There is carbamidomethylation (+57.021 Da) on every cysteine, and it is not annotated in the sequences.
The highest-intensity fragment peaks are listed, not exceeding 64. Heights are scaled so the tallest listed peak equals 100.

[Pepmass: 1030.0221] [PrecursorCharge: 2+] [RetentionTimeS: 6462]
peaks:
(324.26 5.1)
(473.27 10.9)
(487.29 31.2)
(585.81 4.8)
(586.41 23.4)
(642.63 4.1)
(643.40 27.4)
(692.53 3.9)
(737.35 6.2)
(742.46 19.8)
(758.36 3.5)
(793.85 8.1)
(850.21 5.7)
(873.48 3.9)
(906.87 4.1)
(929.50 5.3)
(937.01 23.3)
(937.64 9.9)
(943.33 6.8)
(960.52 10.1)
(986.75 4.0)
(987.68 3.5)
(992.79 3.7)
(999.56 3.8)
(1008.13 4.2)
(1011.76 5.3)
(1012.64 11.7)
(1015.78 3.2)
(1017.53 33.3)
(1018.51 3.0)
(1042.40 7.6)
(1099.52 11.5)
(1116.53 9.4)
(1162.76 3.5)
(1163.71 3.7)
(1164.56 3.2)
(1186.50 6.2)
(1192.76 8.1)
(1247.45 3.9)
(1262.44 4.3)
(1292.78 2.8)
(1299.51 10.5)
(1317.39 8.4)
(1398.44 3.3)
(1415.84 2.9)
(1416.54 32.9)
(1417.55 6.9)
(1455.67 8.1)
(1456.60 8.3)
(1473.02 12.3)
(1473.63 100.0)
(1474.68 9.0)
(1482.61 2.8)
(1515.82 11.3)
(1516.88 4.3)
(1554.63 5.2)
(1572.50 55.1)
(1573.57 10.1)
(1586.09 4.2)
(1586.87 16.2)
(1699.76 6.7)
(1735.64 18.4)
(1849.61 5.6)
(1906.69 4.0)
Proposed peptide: DMIILPEMVGSMVGVYNGK(+6) (99%)
Molecular formula: C84[13C]6H149N21O27S3 | Bonds covered: 12 of 18 | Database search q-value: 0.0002 | Protein: Small ribosomal subunit protein uS19 (Rps15, P62843) | Residues: 82-100 | Organism: Mus musculus | Precursor neutral mass: 2058.030 Da | Order not shown by the fragments: D1-I3, P6-E7, G14-V15, N17-K19
Assignments: 324.26 -> y3, 473.27 -> b4, 487.29 -> y4, 586.41 -> y5 or b5, 643.40 -> y6, 737.35 -> y14++, 742.46 -> y7, 793.85 -> y15++, 873.48 -> y8, 943.33 -> b8, 960.52 -> y9, 999.56 -> y10-H2O, 1017.53 -> y10, 1018.51 -> y10 13C, 1042.40 -> b9, 1099.52 -> b10, 1116.53 -> y11, 1186.50 -> b11, 1247.45 -> y12, 1299.51 -> b12-H2O, 1317.39 -> b12, 1416.54 -> b13, 1417.55 -> b13 13C, 1455.67 -> b14-H2O or y14-H2O, 1473.63 -> y14, 1474.68 -> y14 13C, 1554.63 -> b15-H2O, 1572.50 -> b15, 1573.57 -> b15 13C, 1586.87 -> y15, 1699.76 -> y16, 1735.64 -> b16

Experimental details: The sample analysed here came from Mus musculus. The sample: strain: TtT/GF; material: cultured cells; silac mix: vehicle (light) and SB431542 TGFβ receptor I inhibitor (heavy); fraction: fraction 2. Cleavage enzyme: trypsin. Spectra were acquired on LTQ Orbitrap. Fragment masses are of low resolution, good to about 0.5 m/z.